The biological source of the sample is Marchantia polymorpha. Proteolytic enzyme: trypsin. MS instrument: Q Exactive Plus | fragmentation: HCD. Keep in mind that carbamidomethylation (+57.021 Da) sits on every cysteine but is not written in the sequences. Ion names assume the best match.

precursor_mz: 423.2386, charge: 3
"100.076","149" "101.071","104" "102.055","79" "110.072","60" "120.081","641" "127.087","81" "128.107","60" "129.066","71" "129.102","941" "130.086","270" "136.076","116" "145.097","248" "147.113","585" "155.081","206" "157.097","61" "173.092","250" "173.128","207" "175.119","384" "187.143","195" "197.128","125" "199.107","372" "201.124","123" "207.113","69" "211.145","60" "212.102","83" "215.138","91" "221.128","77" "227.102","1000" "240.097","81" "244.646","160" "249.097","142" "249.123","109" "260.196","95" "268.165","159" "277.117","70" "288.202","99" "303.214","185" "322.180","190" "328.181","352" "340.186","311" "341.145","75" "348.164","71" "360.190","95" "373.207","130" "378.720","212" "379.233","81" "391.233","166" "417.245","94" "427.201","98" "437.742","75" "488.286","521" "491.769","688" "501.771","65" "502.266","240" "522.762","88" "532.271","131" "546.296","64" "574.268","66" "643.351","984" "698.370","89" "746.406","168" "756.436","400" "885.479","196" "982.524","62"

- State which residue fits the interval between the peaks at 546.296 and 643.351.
  It works out to 97.055, which fits proline (P) (residue mass 97.053).

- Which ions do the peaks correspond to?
  y1 +R = 175.119; y2 +K = 303.214; y4 +NE = 546.296; y5 +P = 643.351; y5(2+) = 322.180; y6 +L = 756.436; y6(2+) = 378.720; y7 +E = 885.479; y8 +P = 982.524; y8(2+) = 491.769; y8(3+) = 328.181; b2 +AT = 173.092; b2-H2O = 155.081; b3-H2O = 268.165; a2 = 145.097; int LPE = 340.186; int PNE = 341.145; imm(E) = 102.055

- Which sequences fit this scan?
  ATLPELPNEKR
Estimated confidence: 0.99
Alternatives: n/a